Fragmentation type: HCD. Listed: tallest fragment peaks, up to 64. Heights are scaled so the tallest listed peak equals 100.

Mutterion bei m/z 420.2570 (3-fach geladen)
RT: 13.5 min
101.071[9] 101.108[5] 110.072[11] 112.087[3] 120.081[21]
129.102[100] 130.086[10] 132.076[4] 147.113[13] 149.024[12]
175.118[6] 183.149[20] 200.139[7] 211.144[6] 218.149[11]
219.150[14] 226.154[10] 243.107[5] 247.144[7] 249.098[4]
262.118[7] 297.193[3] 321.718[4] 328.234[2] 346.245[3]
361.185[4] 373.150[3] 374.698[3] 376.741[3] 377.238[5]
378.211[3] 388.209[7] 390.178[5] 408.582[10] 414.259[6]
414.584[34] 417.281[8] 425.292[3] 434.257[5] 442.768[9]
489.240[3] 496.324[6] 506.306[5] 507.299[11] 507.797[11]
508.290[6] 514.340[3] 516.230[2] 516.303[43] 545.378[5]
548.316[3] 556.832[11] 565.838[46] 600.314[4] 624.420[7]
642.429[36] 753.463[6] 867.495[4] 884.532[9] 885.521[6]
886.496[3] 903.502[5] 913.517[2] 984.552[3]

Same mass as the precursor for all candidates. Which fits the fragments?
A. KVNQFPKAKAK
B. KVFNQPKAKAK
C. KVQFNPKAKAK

B, namely KVFNQPKAKAK. b and y ions matched in the spectrum: 11 for A, 13 for B and 11 for C.

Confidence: 0.99
Peaks accounted for:
- y1, 147.113
- y2, 218.149
- y3, 346.245
- y4, 417.281
- y5, 545.378
- y6, 642.429
- y6++, 321.718
- y8, 884.532
- y8++, 442.768
- y9++, 516.303
- y10++, 565.838
- b8, 913.517
- b10++, 556.832
- y1-H2O, 129.102
- y1-NH3, 130.086
- y2-H2O, 200.139
- y3-H2O, 328.234
- y7-NH3, 753.463
- y7-NH3++, 377.238
- y8-NH3++, 434.257
- b2-NH3, 211.144
- b5-NH3, 600.314
- b10-NH3++, 548.316
- a1, 101.108
- precursor-H2O+++, 414.259
- precursor-NH3+++, 414.584
- int. VF-CO, 219.150
- int. PK, 226.154
- int. NQ, 243.107
- int. VF, 247.144
- int. FN, 262.118
- int. PKA, 297.193
- int. VFN, 361.185
- int. FNQ, 390.178
- int. PKAKA, 496.324
- immonium Q, 101.071
- immonium F, 120.081